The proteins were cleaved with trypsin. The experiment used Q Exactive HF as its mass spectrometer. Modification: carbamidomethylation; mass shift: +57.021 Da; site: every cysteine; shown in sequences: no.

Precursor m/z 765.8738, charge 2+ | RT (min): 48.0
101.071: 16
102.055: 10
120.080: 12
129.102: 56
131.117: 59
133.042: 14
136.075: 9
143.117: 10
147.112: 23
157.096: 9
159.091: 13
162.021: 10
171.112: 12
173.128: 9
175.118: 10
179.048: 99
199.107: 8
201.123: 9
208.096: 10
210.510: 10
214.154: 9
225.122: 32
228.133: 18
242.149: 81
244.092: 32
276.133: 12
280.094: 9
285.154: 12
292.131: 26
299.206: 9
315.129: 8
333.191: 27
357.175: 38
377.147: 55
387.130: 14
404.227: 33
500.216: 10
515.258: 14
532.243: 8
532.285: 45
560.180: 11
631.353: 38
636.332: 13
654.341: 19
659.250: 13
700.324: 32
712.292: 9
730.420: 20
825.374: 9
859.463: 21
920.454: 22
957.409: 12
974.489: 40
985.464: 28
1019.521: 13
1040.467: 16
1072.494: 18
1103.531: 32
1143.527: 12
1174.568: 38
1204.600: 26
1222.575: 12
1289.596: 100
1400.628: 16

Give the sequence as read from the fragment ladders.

The precursor m/z of 765.8738 at charge 2+ translates to a neutral mass of 1529.733 Da.

Reading from the C-terminal end, the y series starts at water plus a proton (19.018):
y1 147.112: +128.094 = K
y2 333.191: +186.079 = W
y3 404.227: +71.036 = A
y4 532.285: +128.058 = Q
y5 631.353: +99.068 = V
y6 730.420: +99.067 = V
y7 859.463: +129.043 = E
y8 974.489: +115.026 = D
y9 1103.531: +129.042 = E
y10 1174.568: +71.037 = A
y11 1289.596: +115.028 = D
From the last y ion to the whole peptide (MH+): 241.14 = a gap that fits L/I + Q (order open)

b ladder (N-terminus first), start = proton (1.007):
b2 242.149: +241.142 = a gap that fits L/I + Q (order open)
b3 357.175: +115.026 = D

These singly charged ions give only part of the sequence: <241.142>DAEDEVVQAWK.

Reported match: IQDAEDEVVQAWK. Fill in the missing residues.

241.142 Da is IQ, whose residues add up to 241.143.
The peptide's calculated mass is 1529.736 Da.

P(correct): 99%
Fragment matches: [(101.071, "imm(Q)"), (102.055, "imm(E)"), (129.102, "y1-H2O"), (147.112, "y1"), (159.091, "imm(W)"), (214.154, "a2"), (225.122, "b2-NH3"), (228.133, "int VQ"), (242.149, "b2"), (244.092, "int QD"), (315.129, "int QDA"), (333.191, "y2"), (357.175, "b3"), (404.227, "y3"), (515.258, "y4-NH3"), (532.285, "y4"), (631.353, "y5"), (700.324, "y12-H2O^2+"), (730.420, "y6"), (859.463, "y7"), (974.489, "y8"), (1103.531, "y9"), (1174.568, "y10"), (1289.596, "y11"), (1400.628, "y12-NH3")]